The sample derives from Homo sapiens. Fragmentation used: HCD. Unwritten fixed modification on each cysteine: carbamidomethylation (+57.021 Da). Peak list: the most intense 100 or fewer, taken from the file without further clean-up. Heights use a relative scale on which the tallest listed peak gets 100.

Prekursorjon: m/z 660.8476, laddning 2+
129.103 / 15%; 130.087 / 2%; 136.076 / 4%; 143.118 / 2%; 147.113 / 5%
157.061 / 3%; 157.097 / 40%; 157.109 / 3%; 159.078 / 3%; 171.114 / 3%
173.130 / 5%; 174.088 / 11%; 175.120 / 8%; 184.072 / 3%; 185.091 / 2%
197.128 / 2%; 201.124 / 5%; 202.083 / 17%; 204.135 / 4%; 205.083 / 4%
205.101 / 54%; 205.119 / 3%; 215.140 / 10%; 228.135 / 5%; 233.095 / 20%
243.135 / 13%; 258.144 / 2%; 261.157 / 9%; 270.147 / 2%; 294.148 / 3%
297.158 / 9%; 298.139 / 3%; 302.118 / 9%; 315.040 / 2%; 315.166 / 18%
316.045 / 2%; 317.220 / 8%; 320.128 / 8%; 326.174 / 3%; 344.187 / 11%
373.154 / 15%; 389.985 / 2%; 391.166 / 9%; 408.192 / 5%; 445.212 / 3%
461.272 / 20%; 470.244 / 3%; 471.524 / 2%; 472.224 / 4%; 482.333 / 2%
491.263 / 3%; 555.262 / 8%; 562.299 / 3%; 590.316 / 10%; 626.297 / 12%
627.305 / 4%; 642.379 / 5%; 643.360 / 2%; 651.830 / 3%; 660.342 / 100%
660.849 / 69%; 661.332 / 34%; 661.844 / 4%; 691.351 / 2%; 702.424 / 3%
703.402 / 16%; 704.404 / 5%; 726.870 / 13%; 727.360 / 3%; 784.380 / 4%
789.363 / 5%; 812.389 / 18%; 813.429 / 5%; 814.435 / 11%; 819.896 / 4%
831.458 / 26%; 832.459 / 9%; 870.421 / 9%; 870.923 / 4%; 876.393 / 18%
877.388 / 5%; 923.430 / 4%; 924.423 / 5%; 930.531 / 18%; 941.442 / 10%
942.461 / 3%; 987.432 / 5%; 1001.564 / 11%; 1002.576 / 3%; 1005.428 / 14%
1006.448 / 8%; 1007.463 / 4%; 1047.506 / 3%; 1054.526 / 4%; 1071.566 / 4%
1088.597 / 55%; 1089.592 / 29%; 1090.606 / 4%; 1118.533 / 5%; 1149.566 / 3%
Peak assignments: y1-18 129.103, y1-17 130.087, AV-28 internal 143.118, y1 147.113, SA internal 159.078, AV internal 171.114, SL-28 internal 173.130, SL internal 201.124, a2 205.101, LE-28 internal 215.140, VQ internal 228.135, b2 233.095, LE internal 243.135, SAV internal 258.144, y2 261.157, SLN-18 internal 297.158, b3-18 302.118, SLN internal 315.166, b3 320.128, b4-18 373.154, b4 391.166, y4 461.272, b5-18 472.224, y5 590.316, p(2+) 660.849, y6 703.402, y6 isotope 704.404, y7-17 814.435, y7 831.458, y7 isotope 832.459, y8 930.531, y9 1001.564, y9 isotope 1002.576, y10-17 1071.566, y10 1088.597, y10 isotope 1089.592
Top hit: TMSAVQLESLNK - confident
PTMs: none
Molecular formula: C55H97N15O20S
Monoisotopic mass: 1319.6755 Da
Precursor mass error: +3.9 ppm
Matched intensity: 51%
Bonds covered: 9 of 11
Species: Homo sapiens
Residues whose order the peaks leave open: T1-M2, S9-L10